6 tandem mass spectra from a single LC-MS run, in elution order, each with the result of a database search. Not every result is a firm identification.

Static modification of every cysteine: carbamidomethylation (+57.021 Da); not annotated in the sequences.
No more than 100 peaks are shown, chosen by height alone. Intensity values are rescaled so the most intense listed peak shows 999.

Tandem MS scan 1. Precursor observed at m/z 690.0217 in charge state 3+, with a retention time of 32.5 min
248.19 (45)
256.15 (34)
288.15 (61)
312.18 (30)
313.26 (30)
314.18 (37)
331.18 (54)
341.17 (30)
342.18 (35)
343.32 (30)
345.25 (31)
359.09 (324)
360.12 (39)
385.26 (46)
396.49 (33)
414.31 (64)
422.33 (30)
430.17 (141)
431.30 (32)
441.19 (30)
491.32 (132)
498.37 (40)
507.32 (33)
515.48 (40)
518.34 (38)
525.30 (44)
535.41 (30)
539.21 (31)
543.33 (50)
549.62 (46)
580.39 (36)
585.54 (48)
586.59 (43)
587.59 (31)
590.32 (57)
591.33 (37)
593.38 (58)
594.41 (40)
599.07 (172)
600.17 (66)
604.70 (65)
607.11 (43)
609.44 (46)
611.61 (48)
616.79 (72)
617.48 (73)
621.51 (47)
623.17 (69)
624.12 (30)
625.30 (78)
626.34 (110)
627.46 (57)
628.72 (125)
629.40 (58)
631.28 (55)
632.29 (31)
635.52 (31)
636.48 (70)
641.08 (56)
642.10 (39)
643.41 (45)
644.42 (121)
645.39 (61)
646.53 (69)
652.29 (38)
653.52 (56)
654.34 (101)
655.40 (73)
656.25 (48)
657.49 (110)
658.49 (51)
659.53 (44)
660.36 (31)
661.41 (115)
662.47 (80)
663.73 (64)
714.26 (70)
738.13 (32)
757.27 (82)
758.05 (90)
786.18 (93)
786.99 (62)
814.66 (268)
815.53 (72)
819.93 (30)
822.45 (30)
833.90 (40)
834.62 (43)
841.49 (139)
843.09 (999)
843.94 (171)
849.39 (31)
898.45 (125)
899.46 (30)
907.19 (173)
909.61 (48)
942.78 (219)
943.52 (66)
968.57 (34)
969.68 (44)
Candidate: no confident match

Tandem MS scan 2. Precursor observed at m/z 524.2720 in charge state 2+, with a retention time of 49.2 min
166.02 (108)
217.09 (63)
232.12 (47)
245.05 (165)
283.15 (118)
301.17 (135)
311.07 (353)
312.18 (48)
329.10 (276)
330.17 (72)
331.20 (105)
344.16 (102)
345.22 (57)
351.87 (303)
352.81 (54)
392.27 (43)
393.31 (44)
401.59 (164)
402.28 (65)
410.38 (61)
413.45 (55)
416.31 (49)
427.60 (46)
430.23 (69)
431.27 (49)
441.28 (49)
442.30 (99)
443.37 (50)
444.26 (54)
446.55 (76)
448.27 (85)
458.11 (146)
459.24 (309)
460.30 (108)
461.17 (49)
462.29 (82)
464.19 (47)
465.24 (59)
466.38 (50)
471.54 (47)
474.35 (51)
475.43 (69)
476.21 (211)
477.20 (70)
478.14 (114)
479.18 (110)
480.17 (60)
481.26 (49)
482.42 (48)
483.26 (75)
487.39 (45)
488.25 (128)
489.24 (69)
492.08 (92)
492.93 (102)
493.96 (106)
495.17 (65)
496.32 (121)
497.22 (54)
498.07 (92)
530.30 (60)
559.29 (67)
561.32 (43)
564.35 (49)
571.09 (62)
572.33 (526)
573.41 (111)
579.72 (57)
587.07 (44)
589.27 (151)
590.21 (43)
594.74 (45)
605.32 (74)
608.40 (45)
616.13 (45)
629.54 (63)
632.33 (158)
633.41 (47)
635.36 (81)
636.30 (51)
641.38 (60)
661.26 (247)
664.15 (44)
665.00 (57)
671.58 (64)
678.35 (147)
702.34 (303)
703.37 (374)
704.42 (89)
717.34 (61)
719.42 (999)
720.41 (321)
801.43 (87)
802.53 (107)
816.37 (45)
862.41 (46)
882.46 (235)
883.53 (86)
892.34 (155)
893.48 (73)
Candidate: [Formyl]-HYFLQVGR
Match probability: 85%
Elemental formula: C49H70N14O12 | Monoisotopic mass: 1046.5298 Da | Precursor error: -0.3 ppm | Source protein: Probable eukaryotic initiation factor 4A (TCDM_00483, V5BS80) | Species: Trypanosoma cruzi
Assigned peaks: 232.12 y2; 331.20 y3; 459.24 y4; 572.33 y5; 719.42 y6; 882.46 y7; 166.02 b1; 329.10 b2; 476.21 b3; 589.27 b4; 717.34 b5; 816.37 b6; 702.34 y6-NH3; 311.07 b2-H2O; 458.11 b3-H2O; 301.17 a2; 448.27 a3; 460.30 y4 isotope; 477.20 b3 isotope; 573.41 y5 isotope; 590.21 b4 isotope; 720.41 y6 isotope; 883.53 y7 isotope

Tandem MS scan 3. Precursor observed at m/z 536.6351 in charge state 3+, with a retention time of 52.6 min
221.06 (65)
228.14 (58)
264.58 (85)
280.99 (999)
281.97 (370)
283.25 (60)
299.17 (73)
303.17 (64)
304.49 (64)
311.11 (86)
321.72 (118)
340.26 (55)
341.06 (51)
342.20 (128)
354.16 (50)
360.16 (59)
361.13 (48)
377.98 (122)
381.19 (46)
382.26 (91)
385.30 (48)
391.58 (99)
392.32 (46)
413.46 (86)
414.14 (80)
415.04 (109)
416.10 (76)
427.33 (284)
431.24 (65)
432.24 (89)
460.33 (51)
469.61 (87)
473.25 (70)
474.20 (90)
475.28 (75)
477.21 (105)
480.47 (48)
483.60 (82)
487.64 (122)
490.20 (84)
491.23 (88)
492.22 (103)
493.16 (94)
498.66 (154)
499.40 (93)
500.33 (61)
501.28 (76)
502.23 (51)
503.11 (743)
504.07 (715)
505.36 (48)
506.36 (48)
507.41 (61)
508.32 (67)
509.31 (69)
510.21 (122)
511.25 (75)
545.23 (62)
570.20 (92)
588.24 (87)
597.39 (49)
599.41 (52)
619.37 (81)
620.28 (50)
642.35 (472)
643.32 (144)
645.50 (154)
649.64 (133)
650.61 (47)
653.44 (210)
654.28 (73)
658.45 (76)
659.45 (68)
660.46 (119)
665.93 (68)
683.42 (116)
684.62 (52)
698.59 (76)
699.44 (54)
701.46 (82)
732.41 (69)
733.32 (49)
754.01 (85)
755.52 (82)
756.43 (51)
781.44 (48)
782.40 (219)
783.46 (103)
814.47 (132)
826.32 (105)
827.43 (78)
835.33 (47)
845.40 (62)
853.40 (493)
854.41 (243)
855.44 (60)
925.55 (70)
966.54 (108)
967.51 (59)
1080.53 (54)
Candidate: [Acetyl]-LYNHIVAINPAAAAK
Match probability: 60%
Assigned peaks: 360.16 y4; 431.24 y5; 642.35 y7; 321.72 y7 2+; 755.52 y8; 826.32 y9; 925.55 y10; 588.24 y12 2+; 645.50 y13 2+; 570.20 b4; 683.42 b5; 782.40 b6; 853.40 b7; 427.33 b7 2+; 966.54 b8; 1080.53 b9; 660.46 b12 2+; 342.20 y4-H2O or b5 2+; 643.32 y7 isotope; 756.43 y8 isotope; 783.46 b6 isotope; 854.41 b7 isotope; 967.51 b8 isotope

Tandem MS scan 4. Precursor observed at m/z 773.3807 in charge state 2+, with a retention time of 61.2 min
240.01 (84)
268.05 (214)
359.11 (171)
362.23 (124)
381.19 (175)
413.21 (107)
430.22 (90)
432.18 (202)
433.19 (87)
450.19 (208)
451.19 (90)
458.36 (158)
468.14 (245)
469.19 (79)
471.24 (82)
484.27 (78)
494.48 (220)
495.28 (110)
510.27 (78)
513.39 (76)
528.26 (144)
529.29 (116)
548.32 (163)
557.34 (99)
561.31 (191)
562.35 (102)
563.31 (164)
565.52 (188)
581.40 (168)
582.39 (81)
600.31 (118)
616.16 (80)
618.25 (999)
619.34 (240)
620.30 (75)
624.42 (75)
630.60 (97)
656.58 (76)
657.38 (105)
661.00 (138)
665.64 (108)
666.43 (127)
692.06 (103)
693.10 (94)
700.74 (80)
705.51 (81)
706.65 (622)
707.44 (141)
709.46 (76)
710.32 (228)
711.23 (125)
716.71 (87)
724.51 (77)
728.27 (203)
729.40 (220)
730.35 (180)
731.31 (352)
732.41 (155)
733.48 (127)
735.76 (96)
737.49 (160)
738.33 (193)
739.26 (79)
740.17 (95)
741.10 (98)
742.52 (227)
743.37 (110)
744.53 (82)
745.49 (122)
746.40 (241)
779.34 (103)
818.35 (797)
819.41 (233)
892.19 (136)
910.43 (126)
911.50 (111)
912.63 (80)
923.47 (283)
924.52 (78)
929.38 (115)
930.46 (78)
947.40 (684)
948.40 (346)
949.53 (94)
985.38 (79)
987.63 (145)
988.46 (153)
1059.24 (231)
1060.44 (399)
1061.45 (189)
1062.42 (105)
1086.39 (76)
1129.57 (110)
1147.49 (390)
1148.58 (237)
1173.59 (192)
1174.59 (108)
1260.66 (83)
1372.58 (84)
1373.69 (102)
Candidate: [Acetyl]-WGLSLESIGEGAER
Match probability: 55%
Assigned peaks: 432.18 y4; 561.31 y5; 618.25 y6; 731.31 y7; 818.35 y8; 947.40 y9; 1060.44 y10; 1147.49 y11; 1260.66 y12; 728.27 b6; 985.38 b9; 929.38 y9-H2O; 268.05 b2-H2O; 381.19 b3-H2O; 468.14 b4-H2O; 710.32 b6-H2O; 910.43 b8-H2O; 619.34 y6 isotope; 711.23 b6-H2O isotope; 732.41 y7 isotope; 819.41 y8 isotope; 948.40 y9 isotope; 1061.45 y10 isotope; 1148.58 y11 isotope

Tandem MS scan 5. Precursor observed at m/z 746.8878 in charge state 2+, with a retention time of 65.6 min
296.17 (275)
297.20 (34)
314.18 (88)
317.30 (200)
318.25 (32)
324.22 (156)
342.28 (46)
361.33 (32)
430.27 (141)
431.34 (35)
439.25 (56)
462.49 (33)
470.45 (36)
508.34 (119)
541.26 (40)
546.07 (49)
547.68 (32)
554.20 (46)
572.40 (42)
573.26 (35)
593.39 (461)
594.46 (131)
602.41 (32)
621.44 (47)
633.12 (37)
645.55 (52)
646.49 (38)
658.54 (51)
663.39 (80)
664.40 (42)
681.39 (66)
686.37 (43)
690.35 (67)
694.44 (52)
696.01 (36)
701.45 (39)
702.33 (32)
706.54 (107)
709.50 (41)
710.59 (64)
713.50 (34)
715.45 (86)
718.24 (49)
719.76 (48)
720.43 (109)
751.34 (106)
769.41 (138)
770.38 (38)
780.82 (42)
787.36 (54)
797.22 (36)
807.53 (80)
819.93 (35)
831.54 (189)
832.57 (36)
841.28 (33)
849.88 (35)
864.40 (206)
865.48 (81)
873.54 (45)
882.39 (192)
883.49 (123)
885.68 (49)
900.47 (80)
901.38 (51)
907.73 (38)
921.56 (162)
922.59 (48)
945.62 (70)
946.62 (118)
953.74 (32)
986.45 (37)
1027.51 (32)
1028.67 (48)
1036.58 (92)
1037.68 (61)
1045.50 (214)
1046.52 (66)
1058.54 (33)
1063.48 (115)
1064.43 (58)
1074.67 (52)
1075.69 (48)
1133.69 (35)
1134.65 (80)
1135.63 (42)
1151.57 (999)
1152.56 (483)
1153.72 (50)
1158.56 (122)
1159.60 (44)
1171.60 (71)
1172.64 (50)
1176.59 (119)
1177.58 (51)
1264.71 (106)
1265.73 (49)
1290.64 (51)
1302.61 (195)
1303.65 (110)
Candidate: [Acetyl]-WIDDNTIYIGKL
Match probability: 85%
Elemental formula: C70H105N15O21 | Monoisotopic mass: 1491.7609 Da | Precursor error: +0.1 ppm | Source protein: Reiske iron-sulfur protein (TCDM_03402, V5DKE1) | Species: Trypanosoma cruzi
Assigned peaks: 317.30 y3; 430.27 y4; 593.39 y5; 706.54 y6; 807.53 y7; 921.56 y8; 1036.58 y9; 1151.57 y10; 1264.71 y11; 342.28 b2; 572.40 b4; 686.37 b5; 787.36 b6; 900.47 b7; 1063.48 b8; 1176.59 b9; 1133.69 y10-H2O; 1134.65 y10-NH3; 324.22 b2-H2O; 439.25 b3-H2O; 554.20 b4-H2O; 769.41 b6-H2O; 882.39 b7-H2O; 1045.50 b8-H2O; 1158.56 b9-H2O; 314.18 a2; 431.34 y4 isotope; 594.46 y5 isotope; 883.49 b7-H2O isotope; 901.38 b7 isotope; 922.59 y8 isotope; 1037.68 y9 isotope; 1064.43 b8 isotope; 1135.63 y10-NH3 isotope; 1152.56 y10 isotope; 1177.58 b9 isotope; 1265.73 y11 isotope

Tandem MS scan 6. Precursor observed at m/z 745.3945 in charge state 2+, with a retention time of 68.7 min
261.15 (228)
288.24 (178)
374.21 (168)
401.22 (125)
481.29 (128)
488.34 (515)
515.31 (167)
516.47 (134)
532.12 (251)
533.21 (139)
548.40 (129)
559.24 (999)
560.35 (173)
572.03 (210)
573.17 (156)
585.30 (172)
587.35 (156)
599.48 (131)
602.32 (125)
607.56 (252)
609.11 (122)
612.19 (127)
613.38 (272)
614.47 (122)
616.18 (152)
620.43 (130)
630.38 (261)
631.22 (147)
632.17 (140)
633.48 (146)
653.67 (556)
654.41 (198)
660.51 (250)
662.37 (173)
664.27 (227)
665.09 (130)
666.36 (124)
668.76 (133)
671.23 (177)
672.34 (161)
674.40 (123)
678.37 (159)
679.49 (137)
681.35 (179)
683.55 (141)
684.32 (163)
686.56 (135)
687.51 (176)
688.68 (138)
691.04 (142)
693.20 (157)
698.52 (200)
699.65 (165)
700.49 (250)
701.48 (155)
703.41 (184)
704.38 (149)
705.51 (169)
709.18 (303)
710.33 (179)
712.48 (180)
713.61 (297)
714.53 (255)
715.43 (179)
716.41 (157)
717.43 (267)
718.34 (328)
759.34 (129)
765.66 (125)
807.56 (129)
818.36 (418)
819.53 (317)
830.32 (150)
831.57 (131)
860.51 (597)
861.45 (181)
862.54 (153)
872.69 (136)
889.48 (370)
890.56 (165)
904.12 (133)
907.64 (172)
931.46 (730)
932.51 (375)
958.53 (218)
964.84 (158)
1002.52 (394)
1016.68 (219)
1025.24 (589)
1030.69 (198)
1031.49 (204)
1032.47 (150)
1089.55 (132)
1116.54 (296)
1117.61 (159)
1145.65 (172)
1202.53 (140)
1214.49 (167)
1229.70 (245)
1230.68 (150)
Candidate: [Delta:H(2)C(2)]-YALNAAEAQMILR
Match probability: 90%
Monoisotopic mass: 1488.7759 Da | Precursor error: -1.0 ppm | Source protein: 40S ribosomal protein S4 (rpS4-3, O62594) | Species: Trypanosoma cruzi
Assigned peaks: 288.24 y2; 401.22 y3; 660.51 y5; 860.51 y7; 931.46 y8; 1002.52 y9; 1116.54 y10; 1229.70 y11; 261.15 b2; 374.21 b3; 488.34 b4; 559.24 b5; 630.38 b6; 759.34 b7; 830.32 b8; 958.53 b9; 1089.55 b10; 1202.53 b11; 613.38 b6-NH3; 560.35 b5 isotope; 614.47 b6-NH3 isotope; 861.45 y7 isotope; 932.51 y8 isotope; 1117.61 y10 isotope; 1230.68 y11 isotope

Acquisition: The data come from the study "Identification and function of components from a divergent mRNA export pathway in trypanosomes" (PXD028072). The sample derives from Trypanosoma cruzi Dm28c. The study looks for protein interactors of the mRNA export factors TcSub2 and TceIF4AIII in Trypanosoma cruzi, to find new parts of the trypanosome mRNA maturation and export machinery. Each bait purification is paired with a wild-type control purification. Recorded for this sample: strain: Dm28c; genotype: wild type. The digest was prepared with trypsin. The peptides were measured on LTQ Orbitrap XL ETD. MS2 resolution: low (0.5 m/z tolerance).